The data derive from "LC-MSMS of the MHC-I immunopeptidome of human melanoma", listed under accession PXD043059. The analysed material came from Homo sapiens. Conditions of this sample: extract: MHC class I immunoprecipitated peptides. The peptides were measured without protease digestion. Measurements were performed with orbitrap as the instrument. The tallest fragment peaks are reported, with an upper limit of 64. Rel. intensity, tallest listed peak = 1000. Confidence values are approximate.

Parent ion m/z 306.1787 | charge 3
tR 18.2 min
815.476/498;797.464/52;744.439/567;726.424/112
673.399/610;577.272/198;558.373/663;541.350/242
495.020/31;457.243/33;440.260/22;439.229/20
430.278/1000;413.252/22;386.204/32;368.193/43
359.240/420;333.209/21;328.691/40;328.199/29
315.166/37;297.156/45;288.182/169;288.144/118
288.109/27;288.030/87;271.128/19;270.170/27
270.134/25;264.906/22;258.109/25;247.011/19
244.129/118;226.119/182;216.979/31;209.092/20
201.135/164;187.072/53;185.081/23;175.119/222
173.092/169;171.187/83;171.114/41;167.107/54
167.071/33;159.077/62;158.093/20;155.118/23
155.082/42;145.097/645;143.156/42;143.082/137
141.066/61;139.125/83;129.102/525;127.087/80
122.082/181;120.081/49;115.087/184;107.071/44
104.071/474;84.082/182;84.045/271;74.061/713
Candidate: TAADKAAIR (firm)
Modified residues: none; Chemical formula: C38H69N13O13; From protein: Phosphatase and actin regulator 1 (PHACTR1, Q9C0D0); Location: 546-554; Species: Homo sapiens; Measured neutral mass: 915.514 Da; Residues the ladder does not order: none
Assignments: y1 175.119, y3 359.240, y4 430.278, y5 558.373, y6 673.399, y7 744.439, y8 815.476, b2 173.092, b3 244.129, b7++ 315.166, y1-NH3 158.093, y4-NH3 413.252, y5-NH3 541.350, y6-H2O++ 328.199, y6-NH3++ 328.691, y7-H2O 726.424, y8-H2O 797.464, b2-H2O 155.082, b3-H2O 226.119, a1 74.061, a2 145.097, int. AA-CO 115.087, int. AA 143.082, int. AD-CO 159.077, int. AD 187.072, int. AAD 258.109, int. AADK 386.204, immonium K-NH3 84.082